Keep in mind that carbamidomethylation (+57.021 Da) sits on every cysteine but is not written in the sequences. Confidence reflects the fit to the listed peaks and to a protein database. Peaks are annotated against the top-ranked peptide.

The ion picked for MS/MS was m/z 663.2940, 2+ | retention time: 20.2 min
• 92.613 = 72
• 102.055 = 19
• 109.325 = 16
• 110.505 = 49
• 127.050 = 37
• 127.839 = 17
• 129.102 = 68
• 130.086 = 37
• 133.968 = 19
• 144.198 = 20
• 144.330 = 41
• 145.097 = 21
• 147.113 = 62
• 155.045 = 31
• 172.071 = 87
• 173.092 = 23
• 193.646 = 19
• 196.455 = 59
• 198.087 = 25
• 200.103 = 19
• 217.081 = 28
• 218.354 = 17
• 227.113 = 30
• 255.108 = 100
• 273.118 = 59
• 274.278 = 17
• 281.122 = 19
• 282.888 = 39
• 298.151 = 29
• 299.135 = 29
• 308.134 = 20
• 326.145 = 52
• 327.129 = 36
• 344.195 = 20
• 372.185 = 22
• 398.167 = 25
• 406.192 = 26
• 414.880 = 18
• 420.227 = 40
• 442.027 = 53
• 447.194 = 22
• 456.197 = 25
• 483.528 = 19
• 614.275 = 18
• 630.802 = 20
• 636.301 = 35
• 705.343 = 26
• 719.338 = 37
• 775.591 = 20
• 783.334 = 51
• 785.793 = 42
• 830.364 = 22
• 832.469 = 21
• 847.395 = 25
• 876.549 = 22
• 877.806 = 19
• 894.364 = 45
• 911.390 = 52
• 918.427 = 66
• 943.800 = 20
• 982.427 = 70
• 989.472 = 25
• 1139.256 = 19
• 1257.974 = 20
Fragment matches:
- 102.055: E immonium
- 129.102: y1-H2O
- 130.086: y1-NH3
- 147.113: y1
- 155.045: b2-NH3
- 172.071: b2
- 255.108: b3-H2O
- 273.118: b3
- 326.145: b4-H2O
- 327.129: b4-NH3
- 372.185: int(TAAQ)
- 398.167: b5-NH3
- 420.227: y3
- 447.194: y7-H2O 2+
- 456.197: y7 2+
- 636.301: y5
- 719.338: y6-CH4SO
- 783.334: y6
- 847.395: y7-CH4SO
- 894.364: y7-NH3
- 911.390: y7
- 918.427: y8-CH4SO
- 982.427: y8
- 989.472: y9-CH4SO
Proposed sequence: GNTAAQM(ox)SECLK (confidence 0.99)
Mods: oxidation on M7 | Formula: C51H88N16O21S2 | Precursor error: -1.3 ppm | Bond coverage: 8 of 11 | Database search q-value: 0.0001 | Precursor neutral mass: 1324.573 Da

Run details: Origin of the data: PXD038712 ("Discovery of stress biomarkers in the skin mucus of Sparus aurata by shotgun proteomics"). The sample is from Sparus aurata. Recorded for this sample: material: skin mucus; treatment: repeated net-handling. Protein cleavage by trypsin. Tandem mass spectra were obtained on Q Exactive.